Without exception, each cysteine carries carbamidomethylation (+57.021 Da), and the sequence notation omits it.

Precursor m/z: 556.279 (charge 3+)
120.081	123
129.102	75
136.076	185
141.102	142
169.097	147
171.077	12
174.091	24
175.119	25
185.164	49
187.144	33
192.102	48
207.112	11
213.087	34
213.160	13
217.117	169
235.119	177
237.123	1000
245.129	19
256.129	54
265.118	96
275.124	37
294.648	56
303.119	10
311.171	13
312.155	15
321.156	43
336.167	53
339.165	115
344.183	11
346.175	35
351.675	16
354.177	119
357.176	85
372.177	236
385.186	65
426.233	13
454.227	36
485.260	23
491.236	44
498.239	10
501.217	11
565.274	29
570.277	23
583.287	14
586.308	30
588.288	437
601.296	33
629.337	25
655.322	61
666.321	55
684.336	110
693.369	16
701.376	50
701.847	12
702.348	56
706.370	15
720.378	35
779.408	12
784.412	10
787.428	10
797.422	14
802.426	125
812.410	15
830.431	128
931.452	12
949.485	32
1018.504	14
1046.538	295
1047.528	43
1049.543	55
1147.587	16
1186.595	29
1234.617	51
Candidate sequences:
#1 TYPASTPFTLPHHPT | 99%
Modifications: none
Explained intensity: 73%
Cleavages seen: 11 of 14
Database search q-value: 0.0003
Protein: Ubiquitin-like domain-containing protein (SMACR_02336, A0A8S8ZYD1)
Taxon: Sordaria macrospora
Measured neutral mass: 1665.815 Da
Specificity: one end was not made by the enzyme
Order not fixed by the main ion series: T1-Y2, P3-A4, P14-T15
Peak annotations: y2 +PT 217.12 | y3 +H 354.18 | y4 +H 491.24 | y5 +P 588.29 | y5^2 294.65 | y6 +L 701.38 | y7 +T 802.43 | y8 +F 949.49 | y9 +P 1046.54 | y10 +T 1147.59 | y11 +S 1234.62 | b2 +TY 265.12 | y3-H2O 336.17 | y5-H2O 570.28 | y7-H2O 784.41 | a2 237.12 | internal-PA-CO 141.10 | internal-PA 169.10 | internal-PH 235.12 | internal-PF 245.13 | internal-PAS 256.13 | internal-HH 275.12 | internal-TPF 346.18 | internal-PAST 357.18 | internal-PHH 372.18 | internal-PASTP 454.23 | internal-LPHH 485.26 | internal-PASTPF 601.30 | internal-PFTLPH 693.37 | F immonium 120.08 | Y immonium 136.08

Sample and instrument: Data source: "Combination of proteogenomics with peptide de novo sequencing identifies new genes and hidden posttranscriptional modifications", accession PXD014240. Species sampled: Sordaria macrospora. Conditions of this sample: strain: R19027 (wild type); genotype: wild type; genome: PRJNA391581; material: mycelium; time: 7 days; medium: BMM liquid medium; method: trypsin digestion, pH 8. Enzyme used for proteolysis: trypsin.